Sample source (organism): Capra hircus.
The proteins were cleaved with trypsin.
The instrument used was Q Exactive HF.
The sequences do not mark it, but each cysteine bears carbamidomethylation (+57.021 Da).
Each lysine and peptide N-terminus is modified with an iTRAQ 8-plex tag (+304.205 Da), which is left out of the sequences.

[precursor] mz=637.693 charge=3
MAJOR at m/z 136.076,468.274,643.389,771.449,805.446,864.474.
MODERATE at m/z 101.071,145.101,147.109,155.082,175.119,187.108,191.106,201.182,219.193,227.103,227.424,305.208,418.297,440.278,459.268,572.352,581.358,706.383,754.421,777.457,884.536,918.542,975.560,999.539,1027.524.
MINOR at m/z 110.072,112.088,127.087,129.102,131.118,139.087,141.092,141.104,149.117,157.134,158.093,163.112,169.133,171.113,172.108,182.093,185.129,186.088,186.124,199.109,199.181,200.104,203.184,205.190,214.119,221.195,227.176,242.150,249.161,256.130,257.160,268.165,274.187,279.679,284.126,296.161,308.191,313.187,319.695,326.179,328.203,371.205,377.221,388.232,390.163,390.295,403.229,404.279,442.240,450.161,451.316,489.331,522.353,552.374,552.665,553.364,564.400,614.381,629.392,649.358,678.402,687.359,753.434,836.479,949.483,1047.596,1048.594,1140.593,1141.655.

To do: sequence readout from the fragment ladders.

The neutral mass of the precursor (m/z 637.693, 3+) is 1910.057 Da.

y ladder from the C-terminus, baseline water + proton = 19.018:
y1 175.119: +156.101 = R
y2 274.187: +99.068 = V
y3 388.232: +114.045 = N
y4 459.268: +71.036 = A
y5 572.352: +113.084 = L/I
y6 643.389: +71.037 = A
y7 771.449: +128.060 = Q
y8 884.536: +113.087 = L/I
y9 1047.596: +163.060 = Y
End of the y ladder to MH+: 863.47 = a gap, left open

From a start of one proton (1.007), the b ions read from the N-terminal end:
b1 468.274: +467.267 = Y with the terminal +304.21
b2 581.358: +113.084 = L/I
b ion 864.474: +283.116 = a gap that fits P + W (order open)

Result: YL<gap 283.116>YLQALANVR, incomplete where a mass is shown. Read L as L or I.

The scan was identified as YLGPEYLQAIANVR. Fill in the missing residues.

- GPE: calculated 283.117, observed 283.116
Total: 1910.057 Da calculated, 1910.057 Da from the precursor.

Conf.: 0.99
Identified fragments:
imm(Q): 101.071
imm(R-NH3): 112.088
GP-CO internal: 127.087
imm(Y): 136.076
GP internal: 155.082
AI-CO internal: 157.134
y1-NH3: 158.093
LG internal: 171.113
QA-CO internal: 172.108
y1: 175.119
AI internal: 185.129
AN internal: 186.088
NV-CO internal: 186.124
PE-CO internal: 199.109
QA internal: 200.104
NV internal: 214.119
PE internal: 227.103
LQ internal: 242.150
y2-NH3: 257.160
LGP internal: 268.165
y2: 274.187
GPE internal: 284.126
LQA internal: 313.187
y3-NH3: 371.205
y3: 388.232
PEY internal: 390.163
a1: 440.278
y4-NH3: 442.240
y4: 459.268
b1: 468.274
a2: 553.364
y5: 572.352
b2: 581.358
y6: 643.389
y7-NH3: 754.421
y7: 771.449
a5: 836.479
b5: 864.474
y8: 884.536
y9: 1047.596
y9 iso1: 1048.594